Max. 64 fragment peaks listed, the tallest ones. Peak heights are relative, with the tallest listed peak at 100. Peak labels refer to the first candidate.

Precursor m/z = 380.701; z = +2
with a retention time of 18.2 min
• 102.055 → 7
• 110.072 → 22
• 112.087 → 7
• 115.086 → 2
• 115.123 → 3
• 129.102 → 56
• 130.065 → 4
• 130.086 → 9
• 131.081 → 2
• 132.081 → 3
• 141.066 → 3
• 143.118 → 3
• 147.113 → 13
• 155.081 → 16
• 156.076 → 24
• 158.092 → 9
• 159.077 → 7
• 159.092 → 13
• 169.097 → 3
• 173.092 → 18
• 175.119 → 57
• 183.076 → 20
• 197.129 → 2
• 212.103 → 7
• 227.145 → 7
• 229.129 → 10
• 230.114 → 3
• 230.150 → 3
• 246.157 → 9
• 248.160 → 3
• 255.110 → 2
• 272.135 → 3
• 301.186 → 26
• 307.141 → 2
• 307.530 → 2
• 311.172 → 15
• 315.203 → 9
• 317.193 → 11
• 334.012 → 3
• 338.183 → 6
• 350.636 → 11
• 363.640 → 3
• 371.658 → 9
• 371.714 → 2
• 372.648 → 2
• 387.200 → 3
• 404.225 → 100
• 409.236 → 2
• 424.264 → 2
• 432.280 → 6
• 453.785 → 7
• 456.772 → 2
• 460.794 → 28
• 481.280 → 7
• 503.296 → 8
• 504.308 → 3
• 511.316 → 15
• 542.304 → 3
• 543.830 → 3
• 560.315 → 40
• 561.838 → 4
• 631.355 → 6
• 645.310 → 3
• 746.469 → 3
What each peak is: y1 (175.119), y2 (246.157), y3 (317.193), y4 (404.225), y5 (503.296), y6 (560.315), y7 (631.355), y1-NH3 (158.092), y2-NH3 (229.129), y4-NH3 (387.200), y6-H2O (542.304), b2-H2O (183.076), a1 (102.055), a2 (173.092), a3 (230.114), SA-CO internal (131.081), SA-H2O internal (141.066), SA internal (159.077), R-NH3 immonium (112.087)
Likeliest peptide: EAGVSAAR
ID confidence: 0.99
Modifications: none | Theoretical neutral mass: 759.3875 Da | Bonds covered: 7 of 7 | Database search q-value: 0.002 | Neutral mass: 759.387 Da | Order taken from the database: none

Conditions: Digestion enzyme: trypsin. Instrument = Q Exactive.